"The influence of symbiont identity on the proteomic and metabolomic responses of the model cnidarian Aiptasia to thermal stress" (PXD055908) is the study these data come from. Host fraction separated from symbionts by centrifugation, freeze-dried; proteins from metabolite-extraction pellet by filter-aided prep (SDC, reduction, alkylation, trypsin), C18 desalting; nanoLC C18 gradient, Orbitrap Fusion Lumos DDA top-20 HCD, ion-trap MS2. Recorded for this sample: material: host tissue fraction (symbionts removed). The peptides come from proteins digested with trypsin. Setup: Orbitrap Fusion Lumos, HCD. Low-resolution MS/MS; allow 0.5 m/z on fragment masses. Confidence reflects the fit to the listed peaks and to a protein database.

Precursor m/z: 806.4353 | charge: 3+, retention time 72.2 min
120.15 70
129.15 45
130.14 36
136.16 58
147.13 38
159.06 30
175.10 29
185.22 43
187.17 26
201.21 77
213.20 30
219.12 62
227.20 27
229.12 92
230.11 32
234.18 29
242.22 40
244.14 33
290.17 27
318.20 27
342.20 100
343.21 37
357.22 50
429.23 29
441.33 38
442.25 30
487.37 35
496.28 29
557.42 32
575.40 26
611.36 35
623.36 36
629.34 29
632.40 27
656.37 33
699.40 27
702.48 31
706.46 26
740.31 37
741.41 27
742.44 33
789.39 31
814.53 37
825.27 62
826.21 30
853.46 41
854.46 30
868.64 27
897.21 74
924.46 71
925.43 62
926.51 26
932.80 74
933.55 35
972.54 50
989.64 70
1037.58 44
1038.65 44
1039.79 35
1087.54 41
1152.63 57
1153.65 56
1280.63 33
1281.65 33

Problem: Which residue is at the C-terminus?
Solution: Lysine, K.

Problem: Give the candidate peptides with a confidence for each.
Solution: {"DLLVLAGSPEEQKEWVLYLSK": "99%"}

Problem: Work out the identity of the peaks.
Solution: y1-H2O at 129.15, immonium Y at 136.16, y1 at 147.13, immonium W at 159.06, a2 at 201.21, b2 at 229.12, y2 at 234.18, b3 at 342.20, b4 at 441.33, y5 at 623.36, y13 2+ at 825.27, y14 2+ at 868.64, y15 2+ at 897.21, y16 2+ at 932.80, y8 at 1037.58, y18 2+ at 1038.65

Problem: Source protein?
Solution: non-specific serine/threonine protein kinase (A0A913WT59), residues 1745 to 1765.

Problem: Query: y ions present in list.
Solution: y1, y2, y5, y8, y13, y14, y15, y16 and y18.